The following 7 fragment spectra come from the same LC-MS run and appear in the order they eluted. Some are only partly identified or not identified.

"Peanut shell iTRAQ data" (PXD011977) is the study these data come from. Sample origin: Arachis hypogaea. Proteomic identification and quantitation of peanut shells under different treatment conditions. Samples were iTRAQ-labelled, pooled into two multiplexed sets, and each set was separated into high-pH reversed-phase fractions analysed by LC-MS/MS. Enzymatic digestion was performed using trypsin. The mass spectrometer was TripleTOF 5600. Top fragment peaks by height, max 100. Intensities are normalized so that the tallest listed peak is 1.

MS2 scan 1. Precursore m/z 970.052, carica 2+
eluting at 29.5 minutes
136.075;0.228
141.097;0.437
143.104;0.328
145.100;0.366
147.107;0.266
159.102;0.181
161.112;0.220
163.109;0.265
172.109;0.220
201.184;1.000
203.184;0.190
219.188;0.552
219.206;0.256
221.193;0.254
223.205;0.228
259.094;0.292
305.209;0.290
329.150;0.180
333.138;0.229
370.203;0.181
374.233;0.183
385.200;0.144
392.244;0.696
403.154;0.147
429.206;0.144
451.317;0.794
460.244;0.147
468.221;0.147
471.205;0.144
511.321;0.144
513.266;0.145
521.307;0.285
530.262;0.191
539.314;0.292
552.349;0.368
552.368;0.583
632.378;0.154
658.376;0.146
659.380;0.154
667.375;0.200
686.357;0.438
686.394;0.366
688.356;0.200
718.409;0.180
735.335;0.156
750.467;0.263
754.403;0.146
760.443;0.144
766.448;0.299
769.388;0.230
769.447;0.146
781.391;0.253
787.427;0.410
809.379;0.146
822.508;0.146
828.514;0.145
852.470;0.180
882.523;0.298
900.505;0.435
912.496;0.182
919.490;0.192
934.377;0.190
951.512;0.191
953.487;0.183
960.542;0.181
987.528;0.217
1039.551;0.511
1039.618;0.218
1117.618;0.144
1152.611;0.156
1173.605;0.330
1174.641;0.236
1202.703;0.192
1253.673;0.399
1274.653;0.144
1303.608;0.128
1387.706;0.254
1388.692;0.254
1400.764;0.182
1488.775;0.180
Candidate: (itraq8)-SFFTISGEVDTK(itraq8)
Match confidence: 0.99
Chemical formula: C74[13C]14H139N19[15N]2O27 | Precursor neutral mass: 1938.089 Da
Peak identities:
mz,ion
392.244,b(1)
451.317,y(1)
511.321,a(2)
521.307,b(2)-H2O
539.314,b(2)
552.368,y(2)
658.376,a(3)
686.394,b(3)
766.448,y(4)
787.427,b(4)
900.505,b(5)
987.528,b(6)
1039.551,y(7)
1173.605,b(8)
1253.673,y(9)
1387.706,b(10)
1400.764,y(10)
1488.775,b(11)

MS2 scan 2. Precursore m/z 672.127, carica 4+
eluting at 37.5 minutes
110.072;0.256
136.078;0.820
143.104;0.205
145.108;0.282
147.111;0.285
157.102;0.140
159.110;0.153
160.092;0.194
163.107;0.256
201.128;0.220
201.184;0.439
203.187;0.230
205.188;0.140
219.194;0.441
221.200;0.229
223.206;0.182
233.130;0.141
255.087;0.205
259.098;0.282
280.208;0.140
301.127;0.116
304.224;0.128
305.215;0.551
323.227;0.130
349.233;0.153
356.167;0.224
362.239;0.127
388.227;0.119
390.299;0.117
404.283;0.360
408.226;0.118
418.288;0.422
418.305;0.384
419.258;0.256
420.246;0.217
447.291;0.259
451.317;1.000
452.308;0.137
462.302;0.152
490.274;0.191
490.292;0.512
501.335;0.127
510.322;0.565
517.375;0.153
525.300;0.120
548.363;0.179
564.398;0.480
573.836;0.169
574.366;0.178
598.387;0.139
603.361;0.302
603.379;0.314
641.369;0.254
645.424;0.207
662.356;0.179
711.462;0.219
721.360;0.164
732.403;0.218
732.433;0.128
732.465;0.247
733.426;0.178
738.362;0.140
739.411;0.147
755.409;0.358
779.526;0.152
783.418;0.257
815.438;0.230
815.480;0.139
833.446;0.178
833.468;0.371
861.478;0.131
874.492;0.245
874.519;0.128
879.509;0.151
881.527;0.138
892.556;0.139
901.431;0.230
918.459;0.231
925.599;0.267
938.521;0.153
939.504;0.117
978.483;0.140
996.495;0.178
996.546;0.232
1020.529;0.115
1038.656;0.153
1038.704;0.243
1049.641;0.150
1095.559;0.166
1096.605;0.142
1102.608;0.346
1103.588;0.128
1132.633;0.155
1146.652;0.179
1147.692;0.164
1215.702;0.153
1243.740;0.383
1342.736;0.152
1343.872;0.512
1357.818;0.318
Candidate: (itraq8)-VLQNDIDLLNPPAELEK(itraq8)R
Match confidence: 0.70
Precursor neutral mass: 2684.479 Da
Peak identities:
mz,ion
305.215,cleaved tag
404.283,b(1)
517.375,b(2)
573.836,y(7)++
645.424,b(3)
874.492,b(5)
1049.641,y(6)
1102.608,b(7)
1132.633,y(17)-H2O++
1215.702,b(8)
1243.740,y(8)

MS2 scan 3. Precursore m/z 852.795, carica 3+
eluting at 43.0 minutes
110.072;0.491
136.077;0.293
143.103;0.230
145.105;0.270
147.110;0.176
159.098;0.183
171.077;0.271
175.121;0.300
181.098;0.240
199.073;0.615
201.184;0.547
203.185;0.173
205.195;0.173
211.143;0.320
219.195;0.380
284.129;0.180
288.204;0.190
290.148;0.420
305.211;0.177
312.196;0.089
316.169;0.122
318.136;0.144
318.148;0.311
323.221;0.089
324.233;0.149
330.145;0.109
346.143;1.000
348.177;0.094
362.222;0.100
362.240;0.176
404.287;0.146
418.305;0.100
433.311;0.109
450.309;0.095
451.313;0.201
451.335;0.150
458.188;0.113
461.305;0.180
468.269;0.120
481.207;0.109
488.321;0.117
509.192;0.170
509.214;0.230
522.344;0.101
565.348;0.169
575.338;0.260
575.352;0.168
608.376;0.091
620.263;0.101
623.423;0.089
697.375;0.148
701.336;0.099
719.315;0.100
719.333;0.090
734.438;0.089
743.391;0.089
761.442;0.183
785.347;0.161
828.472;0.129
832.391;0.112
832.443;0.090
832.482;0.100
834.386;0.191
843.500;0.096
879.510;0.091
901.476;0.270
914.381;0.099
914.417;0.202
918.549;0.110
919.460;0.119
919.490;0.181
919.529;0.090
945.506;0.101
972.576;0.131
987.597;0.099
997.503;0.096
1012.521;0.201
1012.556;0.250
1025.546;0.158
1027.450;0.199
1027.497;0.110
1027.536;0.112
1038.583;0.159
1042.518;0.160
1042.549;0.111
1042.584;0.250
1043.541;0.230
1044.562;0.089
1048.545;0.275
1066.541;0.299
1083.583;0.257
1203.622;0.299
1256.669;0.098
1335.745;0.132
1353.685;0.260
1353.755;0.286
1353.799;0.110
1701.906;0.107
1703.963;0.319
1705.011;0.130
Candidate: (itraq8)-GVNWASFHPTLPLIVSGADDR
Match confidence: 0.99
Chemical formula: C109[13C]7H178N31[15N]O33 | Precursor neutral mass: 2555.363 Da
Peak identities:
mz,ion
110.072,imm(H)
175.121,y(1)
290.148,y(2)
312.196,PTL internal
324.233,LPL internal
362.240,b(1)
433.311,a(2)
461.305,b(2)
575.352,b(3)
620.263,y(6)
701.336,y(7)-H2O
719.333,y(7)
761.442,b(4)
832.482,b(5)
901.476,b(6)-H2O
919.490,b(6)
919.529,b(14)++
945.506,y(9)
1012.556,b(16)++
1025.546,y(10)-NH3
1042.549,y(10)
1048.545,y(19)++
1203.622,b(8)
1256.669,y(12)
1335.745,y(13)-H2O
1353.755,y(13)

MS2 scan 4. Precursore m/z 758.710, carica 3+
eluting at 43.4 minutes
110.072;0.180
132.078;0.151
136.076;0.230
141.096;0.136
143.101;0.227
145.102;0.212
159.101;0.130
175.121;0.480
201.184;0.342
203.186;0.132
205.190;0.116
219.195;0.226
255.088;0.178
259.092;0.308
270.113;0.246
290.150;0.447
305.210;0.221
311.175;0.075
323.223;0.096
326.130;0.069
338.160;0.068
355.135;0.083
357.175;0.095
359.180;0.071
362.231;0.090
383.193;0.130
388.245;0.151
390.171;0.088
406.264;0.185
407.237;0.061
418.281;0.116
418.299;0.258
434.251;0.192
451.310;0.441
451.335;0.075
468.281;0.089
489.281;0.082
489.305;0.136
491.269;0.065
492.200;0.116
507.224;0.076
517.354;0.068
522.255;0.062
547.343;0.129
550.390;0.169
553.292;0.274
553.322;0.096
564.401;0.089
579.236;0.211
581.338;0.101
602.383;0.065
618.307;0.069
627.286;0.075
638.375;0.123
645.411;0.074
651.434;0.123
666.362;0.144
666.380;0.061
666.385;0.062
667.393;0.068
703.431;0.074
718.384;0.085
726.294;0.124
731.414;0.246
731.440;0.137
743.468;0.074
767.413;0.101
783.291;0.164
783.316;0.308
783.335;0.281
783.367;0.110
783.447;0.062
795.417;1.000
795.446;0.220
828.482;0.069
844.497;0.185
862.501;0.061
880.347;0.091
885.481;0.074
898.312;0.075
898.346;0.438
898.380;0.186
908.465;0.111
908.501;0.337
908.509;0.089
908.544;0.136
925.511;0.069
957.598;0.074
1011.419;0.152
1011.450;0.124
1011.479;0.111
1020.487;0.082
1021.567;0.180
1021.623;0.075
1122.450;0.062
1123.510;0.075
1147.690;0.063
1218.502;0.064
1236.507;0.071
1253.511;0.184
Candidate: (itraq8)-TM(ox)LELLNQLDGFSSDDR
Match confidence: 0.99
Chemical formula: C89[13C]7H156N25[15N]O35S | Precursor neutral mass: 2273.108 Da
Peak identities:
mz,ion
175.121,y(1)
290.150,y(2)
357.175,QLD internal
390.171,M(ox)LE internal
406.264,b(1)
492.200,y(4)
553.292,b(2)
579.236,y(5)
602.383,b(3)-CH4SO
638.375,a(3)
666.380,b(3)
726.294,y(6)
783.335,y(7)
795.417,b(4)
880.347,y(8)-H2O
898.346,y(8)
908.509,b(5)
957.598,b(6)-CH4SO
1011.450,y(9)
1122.450,y(10)-NH3
1236.507,y(11)-NH3

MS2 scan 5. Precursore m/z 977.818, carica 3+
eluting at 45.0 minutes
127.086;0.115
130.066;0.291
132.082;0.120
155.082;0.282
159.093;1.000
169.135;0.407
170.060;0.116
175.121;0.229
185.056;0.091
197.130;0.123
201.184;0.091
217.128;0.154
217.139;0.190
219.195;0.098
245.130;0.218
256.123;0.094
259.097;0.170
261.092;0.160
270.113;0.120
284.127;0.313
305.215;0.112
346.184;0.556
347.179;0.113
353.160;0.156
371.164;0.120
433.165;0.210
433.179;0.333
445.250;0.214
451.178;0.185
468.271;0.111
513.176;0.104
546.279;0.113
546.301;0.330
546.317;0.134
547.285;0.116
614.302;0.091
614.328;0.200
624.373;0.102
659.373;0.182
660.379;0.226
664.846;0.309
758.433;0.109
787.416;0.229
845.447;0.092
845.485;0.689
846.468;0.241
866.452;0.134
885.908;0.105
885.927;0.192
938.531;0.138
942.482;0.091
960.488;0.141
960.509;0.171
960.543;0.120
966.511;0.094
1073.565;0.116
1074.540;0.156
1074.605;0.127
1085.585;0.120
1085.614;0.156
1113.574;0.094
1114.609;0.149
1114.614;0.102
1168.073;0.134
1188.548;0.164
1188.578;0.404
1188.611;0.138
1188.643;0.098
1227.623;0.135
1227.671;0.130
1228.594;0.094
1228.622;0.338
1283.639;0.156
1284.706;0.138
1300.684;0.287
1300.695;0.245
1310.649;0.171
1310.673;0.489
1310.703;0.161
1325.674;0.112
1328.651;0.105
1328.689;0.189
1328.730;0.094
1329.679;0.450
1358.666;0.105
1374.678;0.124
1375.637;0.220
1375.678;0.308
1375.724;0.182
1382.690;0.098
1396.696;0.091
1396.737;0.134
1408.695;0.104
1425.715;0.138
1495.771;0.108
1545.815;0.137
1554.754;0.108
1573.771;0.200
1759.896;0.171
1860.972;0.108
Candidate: (ac)-MAMAMTK(itraq8)TFFAAAPSFAVHGGGGGGGR
Match confidence: 0.35
Runners-up: (itraq8)-NYPQHM(ox)APRSGYGSGWEQRPHR (prob. 0.15)
The fragments do not clearly separate these candidates.
Precursor neutral mass: 2930.432 Da
Peak identities (first sequence):
mz,ion
175.121,y(1)
305.215,cleaved tag
346.184,y(4)
547.285,b(7)-H2O++
1227.623,b(21)-H2O++
1283.639,y(15)
1408.695,y(17)-NH3
1425.715,y(17)
1554.754,y(18)-H2O

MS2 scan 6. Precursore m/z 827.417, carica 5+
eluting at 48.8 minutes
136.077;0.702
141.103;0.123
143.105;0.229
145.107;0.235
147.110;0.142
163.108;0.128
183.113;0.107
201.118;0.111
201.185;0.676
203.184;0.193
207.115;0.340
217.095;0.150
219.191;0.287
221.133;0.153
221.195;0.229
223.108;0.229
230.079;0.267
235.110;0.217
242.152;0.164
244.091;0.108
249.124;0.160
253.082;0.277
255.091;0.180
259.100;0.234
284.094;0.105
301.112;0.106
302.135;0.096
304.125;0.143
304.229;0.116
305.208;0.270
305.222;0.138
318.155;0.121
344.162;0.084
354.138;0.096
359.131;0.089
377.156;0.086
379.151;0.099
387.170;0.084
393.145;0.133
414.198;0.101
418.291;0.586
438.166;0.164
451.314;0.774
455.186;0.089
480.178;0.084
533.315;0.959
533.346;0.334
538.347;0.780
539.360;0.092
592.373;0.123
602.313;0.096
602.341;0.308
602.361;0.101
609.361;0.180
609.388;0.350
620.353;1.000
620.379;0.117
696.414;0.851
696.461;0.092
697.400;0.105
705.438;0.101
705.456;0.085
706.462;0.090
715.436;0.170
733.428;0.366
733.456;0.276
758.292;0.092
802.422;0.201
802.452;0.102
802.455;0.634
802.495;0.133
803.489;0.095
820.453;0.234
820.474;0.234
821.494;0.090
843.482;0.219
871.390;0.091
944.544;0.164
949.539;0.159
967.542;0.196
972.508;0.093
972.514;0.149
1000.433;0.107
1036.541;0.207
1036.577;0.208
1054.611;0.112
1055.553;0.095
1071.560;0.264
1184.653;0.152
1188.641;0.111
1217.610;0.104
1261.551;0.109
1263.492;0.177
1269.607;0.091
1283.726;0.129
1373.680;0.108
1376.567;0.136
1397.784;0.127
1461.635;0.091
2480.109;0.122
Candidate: (itraq8)-SLHSDQVLVNESASAIAALGNSNNAELLDSDLEK(itraq8)
Match confidence: 0.50
Precursor neutral mass: 4132.049 Da
Peak identities:
mz,ion
451.314,y(1)
972.508,b(6)
1071.560,b(7)
1184.653,b(8)
1283.726,b(9)
1397.784,b(10)

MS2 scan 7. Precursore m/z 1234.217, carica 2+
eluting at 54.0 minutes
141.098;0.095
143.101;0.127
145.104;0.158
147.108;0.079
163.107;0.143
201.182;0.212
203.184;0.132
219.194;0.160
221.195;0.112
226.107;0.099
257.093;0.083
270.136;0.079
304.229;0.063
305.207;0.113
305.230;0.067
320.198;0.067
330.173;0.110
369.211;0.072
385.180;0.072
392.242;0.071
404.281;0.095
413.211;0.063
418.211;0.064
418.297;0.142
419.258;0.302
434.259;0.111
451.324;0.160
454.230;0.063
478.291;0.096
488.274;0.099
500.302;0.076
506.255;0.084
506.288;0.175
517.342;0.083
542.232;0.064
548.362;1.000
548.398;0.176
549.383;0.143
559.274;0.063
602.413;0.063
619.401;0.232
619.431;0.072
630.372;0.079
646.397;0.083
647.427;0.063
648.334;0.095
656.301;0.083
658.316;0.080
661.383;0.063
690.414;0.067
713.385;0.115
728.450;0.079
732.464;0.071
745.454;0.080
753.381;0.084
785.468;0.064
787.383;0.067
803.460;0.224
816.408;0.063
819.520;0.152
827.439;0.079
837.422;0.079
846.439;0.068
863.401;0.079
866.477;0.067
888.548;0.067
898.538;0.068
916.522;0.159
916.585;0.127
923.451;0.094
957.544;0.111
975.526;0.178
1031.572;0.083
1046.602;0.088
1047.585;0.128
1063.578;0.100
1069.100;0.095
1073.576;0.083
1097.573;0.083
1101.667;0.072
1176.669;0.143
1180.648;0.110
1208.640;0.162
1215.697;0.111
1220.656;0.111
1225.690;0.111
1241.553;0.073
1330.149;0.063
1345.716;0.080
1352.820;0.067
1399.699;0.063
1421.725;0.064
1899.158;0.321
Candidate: (itraq8)-NSPSIIFIDELDSIAPK(itraq8)
Match confidence: 0.99
Chemical formula: C98[13C]14H183N25[15N]2O34 | Precursor neutral mass: 2466.419 Da
Peak identities:
mz,ion
369.211,SIAP internal
419.258,b(1)
451.324,y(1)
478.291,a(2)
488.274,b(2)-H2O
506.288,b(2)
548.362,y(2)
619.401,y(3)
803.460,b(5)
819.520,y(5)
898.538,b(6)-H2O
916.522,b(6)
1046.602,b(7)-NH3
1176.669,y(8)
1225.690,p-NH3++